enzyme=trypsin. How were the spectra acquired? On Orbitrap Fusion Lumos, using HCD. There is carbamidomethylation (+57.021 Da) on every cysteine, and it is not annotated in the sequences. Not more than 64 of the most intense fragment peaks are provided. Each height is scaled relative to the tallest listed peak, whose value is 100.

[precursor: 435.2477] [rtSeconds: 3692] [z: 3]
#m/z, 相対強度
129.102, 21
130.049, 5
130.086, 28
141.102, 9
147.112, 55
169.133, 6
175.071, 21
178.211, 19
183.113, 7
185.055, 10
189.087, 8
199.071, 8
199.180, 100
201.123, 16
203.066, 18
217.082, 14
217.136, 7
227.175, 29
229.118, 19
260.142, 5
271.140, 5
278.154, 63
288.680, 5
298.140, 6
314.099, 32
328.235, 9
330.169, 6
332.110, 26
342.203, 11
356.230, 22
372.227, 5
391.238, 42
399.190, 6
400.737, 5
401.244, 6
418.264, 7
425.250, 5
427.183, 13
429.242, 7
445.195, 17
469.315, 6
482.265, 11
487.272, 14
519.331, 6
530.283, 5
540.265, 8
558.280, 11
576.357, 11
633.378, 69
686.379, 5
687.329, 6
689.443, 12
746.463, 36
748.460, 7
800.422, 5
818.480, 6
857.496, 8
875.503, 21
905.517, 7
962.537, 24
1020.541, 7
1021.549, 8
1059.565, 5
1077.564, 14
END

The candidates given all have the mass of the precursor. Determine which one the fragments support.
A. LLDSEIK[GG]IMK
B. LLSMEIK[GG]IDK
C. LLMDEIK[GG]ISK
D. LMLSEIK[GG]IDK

Which one? A, LLDSEIK[GG]IMK. How many b and y ions does each candidate match? 12 for A, 3 for B, 3 for C and 1 for D.

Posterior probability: 0.99
What each peak is:
a(2): 199.180
y(4): 633.378
y(2): 278.154
y(1): 147.112
y(3): 391.238
y(5): 746.463
DSE-H2O internal: 314.099
b(2): 227.175
y(1)-NH3: 130.086
DSE internal: 332.110
y(7): 962.537
IK[GG] internal: 356.230
y(1)-H2O: 129.102
DS-CO internal: 175.071
y(6): 875.503
LD internal: 229.118
DS internal: 203.066
LDSE internal: 445.195
LD-CO internal: 201.123
SE internal: 217.082
y(8): 1077.564
K[GG]IM internal: 487.272
b(3): 342.203
b(5): 558.280
DS-H2O internal: 185.055
IK[GG]-CO internal: 328.235
SE-H2O internal: 199.071
y(6)-H2O: 857.496
b(5)-H2O: 540.265
SE-CO internal: 189.087
b(4): 429.242
IK[GG]I internal: 469.315
SEI internal: 330.169
y(8)-H2O: 1059.565
y(8)-H2O++: 530.283
y(2)-H2O: 260.142